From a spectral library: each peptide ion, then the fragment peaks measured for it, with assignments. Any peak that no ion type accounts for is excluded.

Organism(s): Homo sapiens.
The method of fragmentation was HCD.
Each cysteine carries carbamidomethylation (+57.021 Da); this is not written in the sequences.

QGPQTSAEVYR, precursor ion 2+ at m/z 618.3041
(101.071,18) a1
(102.056,3) imm(E)
(136.076,11) imm(Y)
(155.082,3) int GP
(158.092,5) a2
(168.077,18) b2-H2O
(175.119,24) y1
(186.087,5) b2
(198.125,3) int PQ-CO
(226.119,26) int PQ
(266.114,9) b3-NH3
(283.140,26) b3
(338.182,13) y2
(394.173,12) b4-NH3
(437.251,9) y3
(495.216,4) b5-NH3
(516.759,9) y9-H2O^2
(517.252,20) y9-NH3^2
(525.764,21) y9^2
(566.294,14) y4
(609.299,100) precursor-H2O^2
(637.331,18) y5
(724.363,58) y6
(807.395,4) y7-H2O
(825.411,55) y7
(936.439,10) y8-NH3
(953.468,12) y8
(1050.522,18) y9
Certainty: 0.99

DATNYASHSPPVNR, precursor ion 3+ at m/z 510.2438
(110.072,17) imm(H)
(136.076,10) imm(Y)
(159.077,52) a2
(175.120,18) y1
(187.072,25) b2
(198.089,3) int TN-H2O
(216.098,15) int TN
(225.099,23) int SH
(250.119,4) int NY-CO
(270.110,3) b3-H2O
(272.136,3) y2-NH3
(278.114,4) int NY
(288.119,3) b3
(289.161,3) y2
(291.672,8) y5^2
(294.120,4) int SHS-H2O
(312.130,3) int SHS
(379.165,8) int TNY
(383.168,3) int ASHS
(388.232,3) y3
(394.713,11) y7-H2O^2
(403.718,11) y7^2
(408.225,3) int PPVN
(438.227,3) y8-H2O^2
(447.239,5) y8^2
(485.285,34) y4
(555.279,5) y10-H2O^2
(564.284,10) y10^2
(565.310,11) y5-NH3
(582.339,100) y5
(612.791,3) y11-NH3^2
(621.310,3) y11^2
(621.806,3) y11^2 13C
(651.361,4) y6-H2O
(662.825,4) y12-H2O^2
(669.369,45) y6
(671.834,4) y12^2
(806.428,11) y7
(875.454,4) y8-H2O
(893.461,17) y8
(964.509,3) y9
Certainty: 0.99

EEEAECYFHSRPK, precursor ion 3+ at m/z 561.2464
(129.102,31) y1-H2O
(133.043,8) imm(C(cam))
(136.075,12) imm(Y)
(147.113,19) y1
(173.092,13) int EA-CO
(183.076,12) int EA-H2O
(201.087,23) int EA
(231.097,35) a2
(241.082,82) b2-H2O
(244.165,26) y2
(259.091,14) b2
(290.080,10) int EC
(312.681,11) y5^2
(361.117,8) int AEC
(370.124,31) b3-H2O
(386.216,17) y6^2
(400.265,12) y3
(467.748,22) y7^2
(487.299,47) y4
(539.248,17) y8-NH3^2
(547.763,100) y8^2
(603.279,57) y9-H2O^2
(612.284,68) y9^2
(624.357,70) y5
(639.288,10) y10-NH3^2
(647.803,88) y10^2
(703.318,49) y11-H2O^2
(712.324,64) y11^2
(771.424,43) y6
(776.845,8) y12^2
(934.489,29) y7
(1094.522,16) y8
Certainty: 0.99

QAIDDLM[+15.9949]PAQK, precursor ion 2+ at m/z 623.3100
(129.101,9) y1-H2O
(130.085,3) y1-NH3
(147.111,7) y1
(172.107,19) a2
(182.092,20) b2-H2O
(183.075,6) b2-NH3
(200.102,29) b2
(201.122,3) int ID-CO
(229.117,8) int ID
(257.158,7) y2-H2O
(258.143,9) y2-NH3
(275.169,12) y2
(295.174,4) b3-H2O
(296.159,12) b3-NH3
(297.154,16) int PAQ
(313.186,13) b3
(344.143,14) int IDD
(346.204,2) y3
(410.198,8) b4-H2O
(411.184,4) b4-NH3
(425.249,2) y4-H2O
(426.233,7) y4-NH3
(443.259,100) y4
(491.175,8) int DDLM[+15.9949]
(525.229,15) b5-H2O
(526.212,20) b5-NH3
(590.295,24) y5
(614.302,42) precursor-H2O^2
(638.309,9) b6-H2O
(639.287,5) b6-NH3
(639.376,8) y6-CH4SO
(686.341,19) y6-NH3
(703.374,21) y6
(754.403,10) y7-CH4SO
(785.336,16) b7-H2O
(818.405,27) y7
(869.430,26) y8-CH4SO
(915.415,2) y8-H2O
(933.430,50) y8
(953.433,3) b9-H2O
(1046.519,25) y9
Certainty: 0.99